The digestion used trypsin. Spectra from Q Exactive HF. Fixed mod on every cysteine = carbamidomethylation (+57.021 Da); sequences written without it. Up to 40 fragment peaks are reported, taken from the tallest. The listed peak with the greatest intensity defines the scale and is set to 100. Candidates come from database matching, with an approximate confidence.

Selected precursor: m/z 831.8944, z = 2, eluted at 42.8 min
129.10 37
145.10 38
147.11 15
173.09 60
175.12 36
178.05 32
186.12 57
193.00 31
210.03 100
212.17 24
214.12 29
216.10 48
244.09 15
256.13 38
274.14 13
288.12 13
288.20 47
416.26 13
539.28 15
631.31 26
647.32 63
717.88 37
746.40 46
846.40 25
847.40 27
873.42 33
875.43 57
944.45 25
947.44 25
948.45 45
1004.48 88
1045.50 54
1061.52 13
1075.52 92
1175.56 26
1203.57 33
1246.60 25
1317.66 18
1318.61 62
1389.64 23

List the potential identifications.
TATADQAEEVCAQIR (firm, 99%)

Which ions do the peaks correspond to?
a2 at 145.10, b2 at 173.09, y1 at 175.12, int. DQ-CO at 216.10, int. DQ at 244.09, b3-H2O at 256.13, b3 at 274.14, int. TAD at 288.12, y2 at 288.20, y3 at 416.26, y5 at 647.32, y6 at 746.40, y8 at 1004.48, y9 at 1075.52, y10 at 1203.57, y11 at 1318.61, y12 at 1389.64

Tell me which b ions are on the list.
b2 and b3.